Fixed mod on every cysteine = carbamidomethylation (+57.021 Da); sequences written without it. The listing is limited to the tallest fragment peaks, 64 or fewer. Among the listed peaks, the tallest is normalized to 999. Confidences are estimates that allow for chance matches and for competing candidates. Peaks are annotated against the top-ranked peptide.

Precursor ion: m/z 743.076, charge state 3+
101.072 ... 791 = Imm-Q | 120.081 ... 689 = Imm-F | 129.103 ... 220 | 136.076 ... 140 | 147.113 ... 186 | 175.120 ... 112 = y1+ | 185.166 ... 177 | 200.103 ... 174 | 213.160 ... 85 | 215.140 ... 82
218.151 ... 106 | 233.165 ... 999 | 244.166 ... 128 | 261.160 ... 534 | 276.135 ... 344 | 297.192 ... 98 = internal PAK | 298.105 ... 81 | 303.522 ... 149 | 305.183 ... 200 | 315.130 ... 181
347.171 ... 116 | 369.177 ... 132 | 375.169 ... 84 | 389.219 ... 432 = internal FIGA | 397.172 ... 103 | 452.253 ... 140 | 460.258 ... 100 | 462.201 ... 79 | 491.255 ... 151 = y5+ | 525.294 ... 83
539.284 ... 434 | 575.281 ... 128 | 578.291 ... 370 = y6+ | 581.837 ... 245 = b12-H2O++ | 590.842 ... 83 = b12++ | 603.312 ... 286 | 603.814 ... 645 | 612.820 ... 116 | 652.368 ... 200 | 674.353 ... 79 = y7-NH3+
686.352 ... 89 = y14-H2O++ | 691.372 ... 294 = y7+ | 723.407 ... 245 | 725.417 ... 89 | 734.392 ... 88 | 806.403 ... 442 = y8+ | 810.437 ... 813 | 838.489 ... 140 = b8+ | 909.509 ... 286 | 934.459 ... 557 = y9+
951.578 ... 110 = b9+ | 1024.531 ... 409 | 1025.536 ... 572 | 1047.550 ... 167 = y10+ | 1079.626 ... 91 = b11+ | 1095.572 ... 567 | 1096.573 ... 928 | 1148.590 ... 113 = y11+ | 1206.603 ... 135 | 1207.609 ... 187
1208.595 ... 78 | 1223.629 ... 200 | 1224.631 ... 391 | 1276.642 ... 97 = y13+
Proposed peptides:
* IPAKPSPFIGATLQDISSSAAR (0.90)
Formula: C99H163N27O31 | Theoretical neutral mass: 2226.2008 Da | Intensity explained: 31% | Protein match: Trypsin-like peptidase domain-containing protein (KB449_06865, A0ABT6TEB9) | Measured neutral mass: 2226.206 Da | Residues the ladder does not order: I1-F8, G10-A11, S18-A21

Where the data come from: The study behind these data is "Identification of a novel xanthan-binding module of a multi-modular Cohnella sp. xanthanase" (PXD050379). Source species: Cohnella sp. The sample: strain: 56 VKM B-36720; genome: JAZDQE000000000; material: culture supernatant (secretome); extract: in-gel tryptic digest. Digestion enzyme: trypsin. Instrument: Q Exactive HF, HCD.